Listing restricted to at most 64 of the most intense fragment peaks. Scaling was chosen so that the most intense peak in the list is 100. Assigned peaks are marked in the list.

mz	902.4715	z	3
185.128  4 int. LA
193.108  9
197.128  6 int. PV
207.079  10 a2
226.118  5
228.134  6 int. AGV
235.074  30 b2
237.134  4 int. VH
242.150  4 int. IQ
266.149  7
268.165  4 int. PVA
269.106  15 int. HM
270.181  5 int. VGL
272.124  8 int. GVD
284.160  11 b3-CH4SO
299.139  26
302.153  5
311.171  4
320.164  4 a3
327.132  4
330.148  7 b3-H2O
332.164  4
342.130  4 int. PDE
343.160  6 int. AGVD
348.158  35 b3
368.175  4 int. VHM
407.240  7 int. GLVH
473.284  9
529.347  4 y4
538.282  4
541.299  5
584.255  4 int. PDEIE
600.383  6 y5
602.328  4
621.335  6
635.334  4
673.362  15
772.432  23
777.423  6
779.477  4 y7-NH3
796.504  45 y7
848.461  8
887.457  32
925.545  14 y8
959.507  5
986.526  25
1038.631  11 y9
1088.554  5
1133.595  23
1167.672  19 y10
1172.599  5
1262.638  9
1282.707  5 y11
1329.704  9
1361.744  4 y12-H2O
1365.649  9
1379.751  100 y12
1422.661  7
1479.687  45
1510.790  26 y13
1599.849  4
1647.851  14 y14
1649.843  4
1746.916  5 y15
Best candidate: M[Oxidation]SLAGVDVGLVHMPDEIEPVAIQLR (prob. 99%)
Elemental formula: C118H197N31O37S2
Calculated monoisotopic mass: 2704.3928 Da
Precursor mass error: -0.1 ppm
Share of listed intensity explained: 57%
Backbone bonds with an ion: 13 of 24
From protein: AcrB/AcrD/AcrF family protein (CT2047, Q8KAV4)
Species: Chlorobaculum tepidum
Observed mass: 2704.393 Da
Order not fixed by the main ion series: M1-S2, A4-L10, P19-V20, I22-R25

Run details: Sample from Chlorobaculum tepidum TLS. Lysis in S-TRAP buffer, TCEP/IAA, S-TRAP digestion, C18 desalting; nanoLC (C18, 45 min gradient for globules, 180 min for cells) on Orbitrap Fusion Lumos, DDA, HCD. Recorded for this sample: material: whole cell lysate; time: 40 hours post incubation. The digest was prepared with trypsin. Fragmentation | HCD.